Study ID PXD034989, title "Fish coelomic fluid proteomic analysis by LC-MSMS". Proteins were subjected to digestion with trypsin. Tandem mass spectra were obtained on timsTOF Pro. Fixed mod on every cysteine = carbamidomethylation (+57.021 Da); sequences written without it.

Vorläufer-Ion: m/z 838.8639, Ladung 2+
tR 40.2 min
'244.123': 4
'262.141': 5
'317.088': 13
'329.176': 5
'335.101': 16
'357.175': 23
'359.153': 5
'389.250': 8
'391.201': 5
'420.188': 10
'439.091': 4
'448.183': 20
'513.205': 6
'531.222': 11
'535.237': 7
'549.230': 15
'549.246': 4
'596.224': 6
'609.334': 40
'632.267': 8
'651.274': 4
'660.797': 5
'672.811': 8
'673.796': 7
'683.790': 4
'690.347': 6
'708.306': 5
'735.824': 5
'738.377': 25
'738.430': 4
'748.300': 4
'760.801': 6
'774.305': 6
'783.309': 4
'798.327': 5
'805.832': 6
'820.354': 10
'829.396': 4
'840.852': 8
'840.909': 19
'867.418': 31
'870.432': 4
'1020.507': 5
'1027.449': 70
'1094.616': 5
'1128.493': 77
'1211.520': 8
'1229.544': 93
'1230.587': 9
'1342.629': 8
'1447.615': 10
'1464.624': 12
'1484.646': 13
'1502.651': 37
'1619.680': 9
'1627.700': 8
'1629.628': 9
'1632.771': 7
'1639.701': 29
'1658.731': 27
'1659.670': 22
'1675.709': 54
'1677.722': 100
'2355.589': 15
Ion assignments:
- y3, 389.250
- y5, 609.334
- y6, 738.377
- y7, 867.418
- y8, 1027.449
- y9, 1128.493
- y10, 1229.544
- y11, 1342.629
- y12, 1502.651
- b3, 335.101
- b4, 448.183
- b5, 549.230
- y12-H2O, 1484.646
- b3-H2O, 317.088
- b5-H2O, 531.222
- b6-H2O, 632.267
- a4, 420.188
Assignment: SSCITTCEEGYTLR
Confidence: firm, 99%
PTMs: only the fixed ones | Elemental formula: C67H109N19O27S2 | Theoretical neutral mass: 1675.7182 Da | Bond coverage: 9 of 13 | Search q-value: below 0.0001